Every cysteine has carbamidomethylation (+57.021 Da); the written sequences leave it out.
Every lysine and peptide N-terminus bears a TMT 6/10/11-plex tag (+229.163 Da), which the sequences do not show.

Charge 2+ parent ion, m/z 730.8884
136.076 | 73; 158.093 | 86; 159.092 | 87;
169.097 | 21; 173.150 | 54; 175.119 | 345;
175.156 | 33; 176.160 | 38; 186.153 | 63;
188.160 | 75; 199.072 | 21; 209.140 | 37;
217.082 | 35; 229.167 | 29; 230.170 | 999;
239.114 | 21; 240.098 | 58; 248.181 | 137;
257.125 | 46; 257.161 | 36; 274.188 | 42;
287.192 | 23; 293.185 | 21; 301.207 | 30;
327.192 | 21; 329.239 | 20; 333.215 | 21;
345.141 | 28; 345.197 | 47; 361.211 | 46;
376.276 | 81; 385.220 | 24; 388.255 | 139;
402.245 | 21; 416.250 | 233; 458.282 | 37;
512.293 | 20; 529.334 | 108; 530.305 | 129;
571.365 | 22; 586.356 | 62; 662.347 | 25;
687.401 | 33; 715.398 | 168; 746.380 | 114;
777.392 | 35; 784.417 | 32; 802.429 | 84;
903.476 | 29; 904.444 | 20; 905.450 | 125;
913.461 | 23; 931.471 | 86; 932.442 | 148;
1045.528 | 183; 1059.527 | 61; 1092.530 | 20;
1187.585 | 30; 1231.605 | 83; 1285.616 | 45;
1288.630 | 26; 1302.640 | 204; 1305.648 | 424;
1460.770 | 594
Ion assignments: y1 +R (175.119) | y2 +V (274.188) | y3 +Q (402.245) | y4 +Q (530.305) | y6 +SE (746.380) | y8 +GE (932.442) | y9 +L (1045.528) | b1 +W (416.250) | b2 +L (529.334) | b3 +G (586.356) | b4 +E (715.398) | b5 +S (802.429) | b6 +E (931.471) | b7 +Q (1059.527) | b8 +Q (1187.585) | y1-NH3 (158.093) | y2-NH3 (257.161) | y3-NH3 (385.220) | y4-H2O (512.293) | b5-H2O (784.417) | b6-H2O (913.461) | a1 (388.255) | a4 (687.401) | a6 (903.476) | prec (1460.770) | int. SEQ (345.141) | W immonium (159.092) | cleaved tag (230.170)
Leading candidate: WLGESEQQVR - secure, 99%
Elemental formula: C61[13C]4H102N17[15N]O20 | Calculated monoisotopic mass: 1459.7622 Da | Mass error: +0.0 ppm | Intensity explained: 65% | Cleavages seen: 9 of 9 | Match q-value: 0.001 | Neutral mass: 1459.762 Da

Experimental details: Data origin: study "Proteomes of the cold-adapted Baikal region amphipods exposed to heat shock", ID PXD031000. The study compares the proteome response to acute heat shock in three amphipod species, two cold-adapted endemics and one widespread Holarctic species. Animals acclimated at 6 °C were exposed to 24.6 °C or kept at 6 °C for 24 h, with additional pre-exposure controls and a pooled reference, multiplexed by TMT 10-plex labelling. Conditions of this sample: organism: Eulimnogammarus verrucosus; material: whole body; mixed conditions: heat shock (24.6 °C, 24 h), control 6 °C before and after exposition, pooled reference. Peptides were produced with trypsin as the protease. Spectra from Q Exactive. Fragment m/z values are singly charged equivalents where a charge could be assigned, and as recorded otherwise.